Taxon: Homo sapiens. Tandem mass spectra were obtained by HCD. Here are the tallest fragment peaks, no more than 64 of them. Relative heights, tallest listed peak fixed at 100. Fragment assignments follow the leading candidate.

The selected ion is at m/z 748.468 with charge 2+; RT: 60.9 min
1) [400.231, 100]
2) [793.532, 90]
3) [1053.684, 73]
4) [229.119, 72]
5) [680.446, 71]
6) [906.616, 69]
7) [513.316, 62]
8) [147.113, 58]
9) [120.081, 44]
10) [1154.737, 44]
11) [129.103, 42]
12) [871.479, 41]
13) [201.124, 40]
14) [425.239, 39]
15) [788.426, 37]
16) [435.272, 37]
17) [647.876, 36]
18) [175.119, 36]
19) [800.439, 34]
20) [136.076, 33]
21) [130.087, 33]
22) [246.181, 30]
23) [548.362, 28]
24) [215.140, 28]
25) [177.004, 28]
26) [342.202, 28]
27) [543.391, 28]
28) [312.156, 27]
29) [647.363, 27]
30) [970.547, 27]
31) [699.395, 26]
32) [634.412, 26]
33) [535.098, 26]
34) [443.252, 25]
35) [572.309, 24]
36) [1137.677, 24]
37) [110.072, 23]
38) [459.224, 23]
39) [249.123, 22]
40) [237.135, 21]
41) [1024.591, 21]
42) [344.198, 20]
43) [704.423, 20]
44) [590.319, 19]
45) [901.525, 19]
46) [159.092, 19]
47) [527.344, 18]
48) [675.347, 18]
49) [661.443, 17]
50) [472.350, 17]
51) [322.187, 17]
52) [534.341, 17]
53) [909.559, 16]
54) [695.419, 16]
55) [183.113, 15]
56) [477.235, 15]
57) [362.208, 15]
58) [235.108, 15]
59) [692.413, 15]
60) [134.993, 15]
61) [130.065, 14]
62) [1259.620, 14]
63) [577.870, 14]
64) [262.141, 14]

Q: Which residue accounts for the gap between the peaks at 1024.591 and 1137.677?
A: Observed 113.086, residue mass 113.084, matched to leucine or isoleucine (L/I).

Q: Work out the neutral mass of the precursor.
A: The value is 1494.921 Da, the product of (m/z − 1.00728) and 2.

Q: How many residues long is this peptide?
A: 13 amino acid residues.

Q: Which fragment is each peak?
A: {"y1": 147.113, "y2": 246.181, "y4": 472.350, "y5": 543.391, "y6": 680.446, "y7": 793.532, "y8": 906.616, "y9": 1053.684, "y9^2+": 527.344, "y10": 1154.737, "y10^2+": 577.870, "y11^2+": 634.412, "b2": 229.119, "b3": 342.202, "b4": 443.252, "b5": 590.319, "b9": 1024.591, "b10": 1137.677, "y1-H2O": 129.103, "y1-NH3": 130.087, "b4-H2O": 425.239, "b5-H2O": 572.309, "a2": 201.124, "internal LT": 215.140, "internal TF": 249.123, "internal IHA": 322.187, "internal LTF-H2O": 344.198, "internal LTF": 362.208, "internal IIHA": 435.272, "internal DLTF": 477.235, "immonium H": 110.072, "immonium F": 120.081}

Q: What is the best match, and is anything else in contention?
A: LDLTFIIHALLVK (99%)

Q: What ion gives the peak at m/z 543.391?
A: m/z 543.391: y5, the last 5 residues (ALLVK), charge 1+.

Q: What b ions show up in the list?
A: b2, b3, b4, b5, b9 and b10.